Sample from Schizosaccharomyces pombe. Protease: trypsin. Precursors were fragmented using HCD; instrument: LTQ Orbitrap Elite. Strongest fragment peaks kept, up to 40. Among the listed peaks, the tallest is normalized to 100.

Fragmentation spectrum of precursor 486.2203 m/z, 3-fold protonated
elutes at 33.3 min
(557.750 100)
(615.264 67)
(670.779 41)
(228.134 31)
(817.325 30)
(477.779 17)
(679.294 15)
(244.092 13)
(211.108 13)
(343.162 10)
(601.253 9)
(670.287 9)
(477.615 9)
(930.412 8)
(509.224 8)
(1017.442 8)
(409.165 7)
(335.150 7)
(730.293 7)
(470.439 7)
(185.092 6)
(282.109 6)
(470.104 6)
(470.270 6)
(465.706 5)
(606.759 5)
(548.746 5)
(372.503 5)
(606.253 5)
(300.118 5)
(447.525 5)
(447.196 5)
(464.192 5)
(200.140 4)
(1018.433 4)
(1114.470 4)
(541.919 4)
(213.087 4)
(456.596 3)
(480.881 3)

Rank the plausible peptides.
- VQDPSISEHEC(cam)R (prob. 99%)

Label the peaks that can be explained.
185.092	internal PS
200.140	a2
211.108	b2-NH3
213.087	internal DP
228.134	b2
244.092	internal QD
282.109	internal DPS-H2O
300.118	internal DPS
335.150	y2
343.162	b3
409.165	y6²⁺
464.192	y3
465.706	y7²⁺
509.224	y8²⁺
548.746	y9-H2O²⁺
557.750	y9²⁺
601.253	y4
615.264	y10²⁺
670.287	y11-H2O²⁺
670.779	y11-NH3²⁺
679.294	y11²⁺
730.293	y5
817.325	y6
930.412	y7
1017.442	y8

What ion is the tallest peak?
m/z 557.750: y9²⁺, the last 9 residues (PSISEHECR), charge 2+.

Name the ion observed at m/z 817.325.
The peak at m/z 817.325 comes from y6, that is, the last 6 residues (SEHECR), charge 1+.

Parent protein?
Pre-mRNA-splicing factor cwf21 (cwf21, O14161), residues 49 to 60.

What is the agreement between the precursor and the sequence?
From the calculated m/z, 486.2210, an error of -1.5 ppm follows.